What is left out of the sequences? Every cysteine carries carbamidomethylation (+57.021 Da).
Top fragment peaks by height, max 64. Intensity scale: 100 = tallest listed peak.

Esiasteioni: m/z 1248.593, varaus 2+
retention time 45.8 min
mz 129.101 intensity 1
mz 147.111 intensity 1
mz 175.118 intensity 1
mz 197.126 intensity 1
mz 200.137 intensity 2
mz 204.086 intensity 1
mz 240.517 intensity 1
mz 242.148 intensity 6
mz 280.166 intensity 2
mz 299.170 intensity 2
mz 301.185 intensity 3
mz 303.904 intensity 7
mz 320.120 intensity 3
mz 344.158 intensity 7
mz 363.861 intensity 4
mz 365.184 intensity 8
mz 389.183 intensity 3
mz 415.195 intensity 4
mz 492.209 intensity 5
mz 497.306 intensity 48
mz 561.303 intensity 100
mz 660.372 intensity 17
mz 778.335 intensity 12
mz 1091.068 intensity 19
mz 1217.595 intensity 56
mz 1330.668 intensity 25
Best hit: FGDTAANTGM[+15.9949]LALLEDAEVPVM[+15.9949]AK, 0.90
Formula: C107H174N26O38S2
Matched intensity: 84%
From protein: Mitochondrial carrier protein (PPAR00522_LOCUS7748, A0A7S0UTU9)
Measured neutral mass: 2495.171 Da
Matched peaks:
129.101 y(1)-H2O
147.111 y(1)
197.126 int(VP)
200.137 y(2)-H2O
301.185 y(3)-CH4SO
320.120 b(3)
365.184 y(3)
389.183 int(GM[+15.9949]LA)
492.209 b(5)
497.306 y(5)-CH4SO
561.303 y(5)
660.372 y(6)
778.335 b(8)
1217.595 y(11)
1330.668 y(12)

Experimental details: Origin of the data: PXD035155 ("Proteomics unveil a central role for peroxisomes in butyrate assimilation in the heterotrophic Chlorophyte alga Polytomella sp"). Species: Polytomella sp. SAG 198.80. The sample: strain: SAG 198.80; material: cells; medium: HAP medium with acetate (1 gC/L); time: exponential growth phase. The proteins were cleaved with trypsin. The instrument was Q Exactive HF.